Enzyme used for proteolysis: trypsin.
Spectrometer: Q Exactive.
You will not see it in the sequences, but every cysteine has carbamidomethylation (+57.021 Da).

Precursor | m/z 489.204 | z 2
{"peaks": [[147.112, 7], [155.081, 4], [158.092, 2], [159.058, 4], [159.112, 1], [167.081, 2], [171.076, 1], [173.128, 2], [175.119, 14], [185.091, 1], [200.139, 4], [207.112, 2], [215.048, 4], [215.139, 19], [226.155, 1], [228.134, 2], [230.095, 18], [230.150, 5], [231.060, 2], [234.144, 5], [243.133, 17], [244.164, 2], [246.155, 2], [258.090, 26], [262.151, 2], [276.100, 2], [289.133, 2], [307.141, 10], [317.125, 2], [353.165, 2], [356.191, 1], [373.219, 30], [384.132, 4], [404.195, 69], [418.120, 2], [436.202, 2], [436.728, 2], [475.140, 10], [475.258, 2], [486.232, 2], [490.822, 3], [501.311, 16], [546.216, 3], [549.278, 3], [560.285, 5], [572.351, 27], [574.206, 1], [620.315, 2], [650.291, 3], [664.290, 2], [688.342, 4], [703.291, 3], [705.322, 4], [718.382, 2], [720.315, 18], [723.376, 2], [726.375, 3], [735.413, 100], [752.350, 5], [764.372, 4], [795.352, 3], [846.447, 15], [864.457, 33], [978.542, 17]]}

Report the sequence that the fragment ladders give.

The 2+ precursor at m/z 489.204 corresponds to a neutral mass of 976.393 Da.

From the C-terminus, the y series, with water plus one proton (19.018) as its origin:
y1 147.112: +128.094 = K
y2 307.141: +160.029 = C(+57.02)
y3 404.195: +97.054 = P
y 560.285: +156.090 = a gap that fits R, or G + V (order open)
y 720.315: +160.030 = C(+57.02)
Between the last y ion and the whole peptide (MH+): 257.09 = a gap that fits C(+57.02) + P, or E + Q (order open)

Reading from the N-terminal end, the b series starts at a proton (1.007):
b2 258.090: +257.083 = a gap that fits C(+57.02) + P, or E + Q (order open)
b3 418.120: +160.030 = C(+57.02)
b4 475.140: +57.020 = G
b5 574.206: +99.066 = V
Mass difference, last b ion to MH+ minus H2O: 385.18 = a gap (residues unknown)

Putting the steps together: [257.083]CGVPCK. This is not a full sequence.

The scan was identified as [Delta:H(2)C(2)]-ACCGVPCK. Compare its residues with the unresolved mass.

[Delta:H(2)C(2)]-AC[Carbamidomethyl] weighs 257.083, for the gap of 257.083.
Total: 976.393 Da calculated, 976.393 Da from the precursor.

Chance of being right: 0.90
Ion assignments: 147.112 y1, 307.141 y2, 404.195 y3, 560.285 y5, 720.315 y6, 258.090 b2, 418.120 b3, 475.140 b4, 574.206 b5, 289.133 y2-H2O, 486.232 y4-NH3, 703.291 y6-NH3, 230.095 a2, 546.216 a5, 317.125 int(CGV)